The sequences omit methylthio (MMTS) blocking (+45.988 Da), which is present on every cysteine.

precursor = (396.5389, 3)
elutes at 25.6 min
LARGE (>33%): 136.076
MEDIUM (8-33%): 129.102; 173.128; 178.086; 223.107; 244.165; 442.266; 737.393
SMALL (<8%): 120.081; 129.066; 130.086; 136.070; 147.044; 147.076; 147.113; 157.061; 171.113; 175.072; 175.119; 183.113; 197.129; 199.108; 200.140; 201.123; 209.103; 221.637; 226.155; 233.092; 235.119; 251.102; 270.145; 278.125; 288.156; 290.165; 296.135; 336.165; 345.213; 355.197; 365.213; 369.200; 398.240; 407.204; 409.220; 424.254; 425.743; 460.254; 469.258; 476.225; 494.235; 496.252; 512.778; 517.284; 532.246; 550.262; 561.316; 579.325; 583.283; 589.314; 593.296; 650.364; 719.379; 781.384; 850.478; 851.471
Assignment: YSSISAHPTPK, very high
Molecular formula: C53H82N14O17; Calculated mass: 1186.5982 Da; Mass error: -2.8 ppm; Cleavages seen: 10 of 10; Protein match: dynamin GTPase (AXG93_1838s1110, A0A176WGT2); Protein positions: 809-819; Precursor neutral mass: 1186.595 Da; Order not fixed by the main ion series: none
Marked peaks:
- 129.102: y1-H2O
- 130.086: y1-NH3
- 136.076: imm(Y)
- 147.076: int SS-CO
- 147.113: y1
- 157.061: int SS-H2O
- 171.113: int PT-CO
- 173.128: int SI-CO
- 175.072: int SS
- 183.113: int SI-H2O
- 199.108: int PT
- 201.123: int SI
- 209.103: int AH
- 221.637: y4++
- 223.107: a2
- 226.155: y2-H2O
- 233.092: b2-H2O
- 235.119: int HP
- 244.165: y2
- 251.102: b2
- 270.145: int SSI-H2O
- 278.125: int SAH-H2O
- 288.156: int SSI
- 290.165: y5++
- 296.135: int SAH
- 336.165: int HPT
- 345.213: y3
- 369.200: y7++
- 407.204: int AHPT
- 409.220: int ISAH
- 424.254: y4-H2O
- 425.743: y8++
- 442.266: y4
- 460.254: y9-H2O++
- 469.258: y9++
- 512.778: y10++
- 561.316: y5-H2O
- 579.325: y5
- 650.364: y6
- 719.379: y7-H2O
- 737.393: y7
- 850.478: y8

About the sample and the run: Species: Marchantia polymorpha. Protein digestion was performed with trypsin. Setup: Orbitrap Exploris 480, HCD.